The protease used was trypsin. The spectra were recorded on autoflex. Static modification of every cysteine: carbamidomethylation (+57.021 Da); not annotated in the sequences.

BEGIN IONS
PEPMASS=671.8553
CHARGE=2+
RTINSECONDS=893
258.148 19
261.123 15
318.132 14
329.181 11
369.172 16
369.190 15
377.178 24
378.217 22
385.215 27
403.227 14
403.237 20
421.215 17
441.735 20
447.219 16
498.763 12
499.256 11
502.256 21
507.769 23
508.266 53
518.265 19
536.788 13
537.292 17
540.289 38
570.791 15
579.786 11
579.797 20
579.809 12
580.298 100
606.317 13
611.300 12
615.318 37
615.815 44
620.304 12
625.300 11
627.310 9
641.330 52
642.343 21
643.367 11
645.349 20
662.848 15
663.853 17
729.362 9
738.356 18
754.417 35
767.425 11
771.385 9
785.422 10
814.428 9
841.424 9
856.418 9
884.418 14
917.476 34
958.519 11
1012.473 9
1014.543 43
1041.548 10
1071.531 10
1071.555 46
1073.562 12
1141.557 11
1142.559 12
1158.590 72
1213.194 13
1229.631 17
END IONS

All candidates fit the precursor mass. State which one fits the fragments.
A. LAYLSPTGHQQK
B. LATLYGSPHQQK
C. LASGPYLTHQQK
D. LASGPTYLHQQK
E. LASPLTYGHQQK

Final answer: C, LASGPYLTHQQK. Tally of matched b and y ions: 7 for A, 6 for B, 13 for C, 11 for D and 7 for E.

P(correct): 99%
Marked peaks: 403.227 y3, 540.289 y4, 641.330 y5, 754.417 y6, 917.476 y7, 1014.543 y8, 507.769 y8++, 1071.555 y9, 1158.590 y10, 579.797 y10++, 1229.631 y11, 615.318 y11++, 329.181 b4, 258.148 y2-NH3, 385.215 y3-H2O, 498.763 y8-H2O++, 499.256 y8-NH3++, 1141.557 y10-NH3, 570.791 y10-H2O++, 606.317 y11-H2O++, 785.422 b8-H2O, 662.848 precursor-H2O++, 261.123 int PY, 615.815 y11++ iso1, 1142.559 y10-NH3 iso1